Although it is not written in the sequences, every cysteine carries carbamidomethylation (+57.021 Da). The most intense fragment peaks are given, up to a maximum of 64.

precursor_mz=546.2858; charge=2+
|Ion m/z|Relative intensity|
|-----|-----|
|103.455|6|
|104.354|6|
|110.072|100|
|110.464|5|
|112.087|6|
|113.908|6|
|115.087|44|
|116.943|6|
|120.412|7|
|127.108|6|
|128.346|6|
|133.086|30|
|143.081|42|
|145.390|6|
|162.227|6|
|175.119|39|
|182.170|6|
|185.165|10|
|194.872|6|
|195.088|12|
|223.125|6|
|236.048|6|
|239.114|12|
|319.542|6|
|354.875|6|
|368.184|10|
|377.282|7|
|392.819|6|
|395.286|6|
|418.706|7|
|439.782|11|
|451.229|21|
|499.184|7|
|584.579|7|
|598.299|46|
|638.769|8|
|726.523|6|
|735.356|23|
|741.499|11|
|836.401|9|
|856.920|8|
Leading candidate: (carb)-VLTHFFER
P(correct): 99%
Mods: carbamylation on the N-terminus | Molecular formula: C51H74N14O13 | Monoisotopic mass: 1090.5560 Da | Matched intensity: 62% | Backbone bonds with an ion: 6 of 7 | From protein: Xaa-Arg dipeptidase (PM20D2, Q8IYS1) | Residues: 61-68 | Protein's organism: Homo sapiens
Fragment annotation: 110.072: imm(H), 598.299: y4, 115.087: a1, 143.081: b1, 175.119: y1, 735.356: y5, 451.229: y3, 239.114: internal TH, 368.184: y5^2, 836.401: y6, 418.706: y6^2, 112.087: imm(R-17)

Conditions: The biological material was derived from Homo sapiens. Conditions of this sample: strain: U1810; material: lung cancer cell line cells; time: 32 h after transfection; method: TMT-10plex, HiRIEF, Q Exactive. The protein sample was treated with trypsin for digestion. Fragmentation method: HCD.